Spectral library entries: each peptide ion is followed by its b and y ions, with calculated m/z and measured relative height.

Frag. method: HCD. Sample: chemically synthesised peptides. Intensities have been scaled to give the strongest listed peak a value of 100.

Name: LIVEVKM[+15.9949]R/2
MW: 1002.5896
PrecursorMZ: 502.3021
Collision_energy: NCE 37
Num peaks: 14
175.12 26 y1
227.18 100 b2
275.16 13 y4²⁺
322.15 8 y2
326.24 8 b3
339.68 11 y5²⁺
389.22 45 y6²⁺
445.76 13 y7²⁺
450.25 24 y3
455.29 5 b4
549.32 50 y4
678.36 68 y5
777.43 92 y6
890.51 8 y7

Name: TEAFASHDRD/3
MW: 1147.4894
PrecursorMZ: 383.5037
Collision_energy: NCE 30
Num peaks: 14
231.10 30 b2
271.62 28 y4²⁺
290.15 32 y2
315.14 38 y5²⁺
350.65 48 y6²⁺
405.17 27 y3
424.19 40 y7²⁺
459.71 24 y8²⁺
524.23 7 y9²⁺
542.23 40 y4
629.26 80 y5
700.30 100 y6
847.37 19 y7
918.41 2 y8

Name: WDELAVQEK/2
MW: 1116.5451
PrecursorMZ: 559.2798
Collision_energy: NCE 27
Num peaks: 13
147.11 8 y1
276.16 15 y2
302.11 39 b2
404.21 28 y3
431.16 26 b3
503.28 45 y4
544.24 5 b4
574.32 100 y5
615.28 3 b5
687.40 64 y6
714.35 1 b6
816.45 91 y7
931.47 91 y8

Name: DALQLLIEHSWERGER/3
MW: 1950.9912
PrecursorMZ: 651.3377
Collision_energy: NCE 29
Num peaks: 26
175.12 5 y1
187.07 22 b2
300.16 20 b3
323.67 2 y5²⁺
361.18 3 y3
416.71 1 y6²⁺
428.21 13 b4
460.22 25 y7²⁺
517.28 5 y4
517.29 1 b9²⁺
528.75 16 y8²⁺
541.30 9 b5
593.27 20 y9²⁺
646.33 7 y5
649.82 51 y10²⁺
654.38 3 b6
706.36 88 y11²⁺
762.90 100 y12²⁺
767.47 4 b7
826.93 68 y13²⁺
832.41 5 y6
883.47 15 y14²⁺
919.44 20 y7
1033.57 8 b9
1120.60 3 b10
1185.54 4 y9